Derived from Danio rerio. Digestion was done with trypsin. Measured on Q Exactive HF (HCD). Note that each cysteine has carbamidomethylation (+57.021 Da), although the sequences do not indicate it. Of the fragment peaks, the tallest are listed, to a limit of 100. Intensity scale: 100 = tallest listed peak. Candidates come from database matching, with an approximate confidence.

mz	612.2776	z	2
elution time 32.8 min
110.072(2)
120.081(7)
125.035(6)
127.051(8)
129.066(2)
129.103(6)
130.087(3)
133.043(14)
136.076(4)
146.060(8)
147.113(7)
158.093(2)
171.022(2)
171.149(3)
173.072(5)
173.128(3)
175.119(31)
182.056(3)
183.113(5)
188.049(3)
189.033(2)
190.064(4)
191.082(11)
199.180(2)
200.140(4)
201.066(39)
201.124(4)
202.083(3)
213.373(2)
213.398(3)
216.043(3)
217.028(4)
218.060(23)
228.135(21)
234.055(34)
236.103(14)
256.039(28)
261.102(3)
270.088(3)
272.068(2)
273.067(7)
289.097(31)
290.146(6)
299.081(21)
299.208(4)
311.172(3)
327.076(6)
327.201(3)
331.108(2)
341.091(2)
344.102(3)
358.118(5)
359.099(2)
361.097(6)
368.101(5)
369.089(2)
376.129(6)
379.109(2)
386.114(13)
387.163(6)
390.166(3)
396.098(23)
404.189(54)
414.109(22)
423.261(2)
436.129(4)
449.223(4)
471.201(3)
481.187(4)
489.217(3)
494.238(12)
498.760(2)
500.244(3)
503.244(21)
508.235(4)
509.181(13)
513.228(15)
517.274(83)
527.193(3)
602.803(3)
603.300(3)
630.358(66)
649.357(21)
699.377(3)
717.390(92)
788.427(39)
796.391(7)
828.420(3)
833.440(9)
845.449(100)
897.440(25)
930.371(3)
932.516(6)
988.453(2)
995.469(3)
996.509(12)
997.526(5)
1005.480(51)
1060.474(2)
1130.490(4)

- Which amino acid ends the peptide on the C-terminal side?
  Residue: arginine (R).

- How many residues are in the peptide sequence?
  It contains 10 residues.

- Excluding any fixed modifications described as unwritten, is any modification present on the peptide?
  Reportable modification: yes; dioxidation on W1.

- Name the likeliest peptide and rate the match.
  {"W[+31.9898]CGASLINDR": "90%"}

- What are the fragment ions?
  129.066: GA internal, 133.043: C(cam) immonium, 158.093: y1-NH3, 173.128: SL-CO internal, 175.119: y1, 183.113: SL-H2O internal, 190.064: CG-CO internal, 191.082: a1, 200.140: IN-CO internal, 201.124: SL internal, 218.060: CG internal, 228.135: IN internal, 289.097: CGA internal, 290.146: y2, 361.097: b2-H2O, 376.129: CGAS internal, 379.109: b2, 387.163: y3-NH3, 404.189: y3, 436.129: b3, 494.238: y9-H2O^2, 500.244: y4-NH3, 503.244: y9^2, 517.274: y4, 630.358: y5, 699.377: y6-H2O, 717.390: y6, 788.427: y7, 828.420: y8-NH3, 845.449: y8, 988.453: y9-NH3, 1005.480: y9

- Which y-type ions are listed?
  y1, y2, y3, y4, y5, y6, y7, y8 and y9.

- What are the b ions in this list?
  b2 and b3.

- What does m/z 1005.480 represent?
  Assignment for m/z 1005.480: y9, i.e. the last 9 residues (CGASLINDR), charge 1+.

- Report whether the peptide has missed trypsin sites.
  Zero missed sites.